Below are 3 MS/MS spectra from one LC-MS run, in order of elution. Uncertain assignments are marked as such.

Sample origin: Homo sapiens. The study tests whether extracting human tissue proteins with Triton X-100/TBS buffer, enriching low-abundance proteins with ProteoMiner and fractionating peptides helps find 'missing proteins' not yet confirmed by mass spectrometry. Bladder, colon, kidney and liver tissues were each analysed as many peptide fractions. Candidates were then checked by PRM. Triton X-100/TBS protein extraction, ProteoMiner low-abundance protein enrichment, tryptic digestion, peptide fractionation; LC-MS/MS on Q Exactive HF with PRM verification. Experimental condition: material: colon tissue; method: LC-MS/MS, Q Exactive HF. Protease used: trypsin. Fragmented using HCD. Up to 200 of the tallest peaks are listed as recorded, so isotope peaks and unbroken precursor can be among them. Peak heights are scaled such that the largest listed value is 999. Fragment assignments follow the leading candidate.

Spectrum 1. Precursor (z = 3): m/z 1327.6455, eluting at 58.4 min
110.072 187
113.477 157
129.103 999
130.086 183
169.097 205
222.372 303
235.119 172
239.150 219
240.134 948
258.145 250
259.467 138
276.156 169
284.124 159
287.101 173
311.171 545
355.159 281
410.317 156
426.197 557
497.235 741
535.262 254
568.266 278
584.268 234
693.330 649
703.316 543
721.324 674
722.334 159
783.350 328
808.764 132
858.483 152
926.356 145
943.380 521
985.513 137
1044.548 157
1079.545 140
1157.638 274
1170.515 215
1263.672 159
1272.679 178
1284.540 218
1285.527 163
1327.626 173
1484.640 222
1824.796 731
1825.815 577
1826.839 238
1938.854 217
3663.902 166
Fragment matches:
276.156,y2
568.266,y4
783.350,y6
943.380,y7
1170.515,y9
1284.540,y10
1484.640,y12
1824.796,y16
1938.854,y17
284.124,b3
355.159,b4
426.197,b5
497.235,b6
584.268,b7
721.324,b8
1044.548,b11
1157.638,b12
129.103,y1-H2O
130.086,y1-NH3
258.145,y2-H2O
926.356,y7-NH3
703.316,b8-H2O
693.330,a8
169.097,int. PA
235.119,int. HP
240.134,int. PAA
287.101,int. NGD
311.171,int. PAAA
535.262,int. PAAASH
110.072,imm H
Possible peptides:
1) ADPAAASHPLLLNGDATVAQKNPGSVAENNLC(+57.02)SQYEEK with an M+1 precursor - 70%
2) ADPAAASHPLLLN(+0.98)GDATVAQKNPGSVAENNLC(+57.02)SQYEEK - 20%
A deamidated peptide is hard to tell from a heavier isotope of the unmodified one.
Taxon: Homo sapiens

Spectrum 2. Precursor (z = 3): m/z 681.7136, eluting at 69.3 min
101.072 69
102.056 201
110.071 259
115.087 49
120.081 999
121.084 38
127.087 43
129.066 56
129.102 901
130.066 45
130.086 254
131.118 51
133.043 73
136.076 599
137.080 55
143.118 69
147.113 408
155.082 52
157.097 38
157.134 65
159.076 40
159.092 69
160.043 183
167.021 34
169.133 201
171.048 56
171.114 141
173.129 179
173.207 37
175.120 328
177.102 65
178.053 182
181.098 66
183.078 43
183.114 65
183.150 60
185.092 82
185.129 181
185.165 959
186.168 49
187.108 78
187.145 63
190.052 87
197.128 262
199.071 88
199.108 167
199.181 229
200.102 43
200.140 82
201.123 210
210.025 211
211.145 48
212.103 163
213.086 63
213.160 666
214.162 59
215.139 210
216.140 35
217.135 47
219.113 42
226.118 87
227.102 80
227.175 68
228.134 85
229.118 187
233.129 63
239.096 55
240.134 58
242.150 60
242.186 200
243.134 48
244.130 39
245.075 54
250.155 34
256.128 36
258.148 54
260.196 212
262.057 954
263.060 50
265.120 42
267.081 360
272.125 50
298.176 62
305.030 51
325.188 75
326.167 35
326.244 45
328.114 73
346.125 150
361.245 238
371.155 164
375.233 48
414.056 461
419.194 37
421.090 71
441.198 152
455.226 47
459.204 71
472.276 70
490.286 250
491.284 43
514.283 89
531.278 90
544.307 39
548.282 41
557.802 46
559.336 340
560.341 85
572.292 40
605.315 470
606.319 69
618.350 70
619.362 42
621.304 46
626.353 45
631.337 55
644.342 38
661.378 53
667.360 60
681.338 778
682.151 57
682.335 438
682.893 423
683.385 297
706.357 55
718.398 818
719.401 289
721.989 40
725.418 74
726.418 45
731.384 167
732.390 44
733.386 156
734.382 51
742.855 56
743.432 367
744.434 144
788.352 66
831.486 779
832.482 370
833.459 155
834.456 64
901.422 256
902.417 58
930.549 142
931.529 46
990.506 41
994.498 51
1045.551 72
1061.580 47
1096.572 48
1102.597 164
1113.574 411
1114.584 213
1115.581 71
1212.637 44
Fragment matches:
147.113,y1
260.196,y2
361.245,y3
490.286,y4
605.315,y5
718.398,y6
831.486,y7
930.549,y8
1102.597,y10
213.160,b2
326.244,b3
743.432,b7
1113.574,b11
1212.637,b12
129.102,y1-H2O
130.086,y1-NH3
242.186,y2-H2O
472.276,y4-H2O
514.283,y9-H2O^2
725.418,b7-H2O
548.282,b11-H2O^2
185.165,a2
256.128,int. PTG
272.125,int. GDV
328.114,int. DET-H2O
346.125,int. DET
371.155,int. PTGD
102.056,imm E
186.168,a2 iso1
214.162,b2 iso1
606.319,y5 iso1
719.401,y6 iso1
726.418,b7-H2O iso1
744.434,b7 iso1
832.482,y7 iso1
1114.584,b11 iso1
1115.581,b11 iso2
Possible peptides:
1) VLLKSDSPTGDVLLDETLK - 99%
Taxon: Homo sapiens

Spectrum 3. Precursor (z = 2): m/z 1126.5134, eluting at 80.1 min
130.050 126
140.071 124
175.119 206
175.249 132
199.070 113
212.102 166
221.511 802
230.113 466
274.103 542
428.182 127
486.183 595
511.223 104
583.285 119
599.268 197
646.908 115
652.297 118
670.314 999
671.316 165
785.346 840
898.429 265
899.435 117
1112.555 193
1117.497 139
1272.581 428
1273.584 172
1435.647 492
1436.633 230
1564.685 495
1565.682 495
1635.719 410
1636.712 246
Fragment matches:
175.119,y1
583.285,y5
670.314,y6
785.346,y7
898.429,y8
1112.555,y10
1272.581,y11
1435.647,y12
1564.685,y13
1635.719,y14
230.113,b2
652.297,y6-H2O
212.102,b2-H2O
428.182,b4-H2O
486.183,b5-NH3
599.268,b6-NH3
1117.497,precursor-NH3^2
274.103,int. SEG
671.316,y6 iso1
899.435,y8 iso1
1273.584,y11 iso1
1565.682,y13 iso1
1636.712,y14 iso1
Possible peptides:
1) QTSEGLAEYC(+57.02)TLIDSSSSFR with an M+1 precursor - 90%
Taxon: Homo sapiens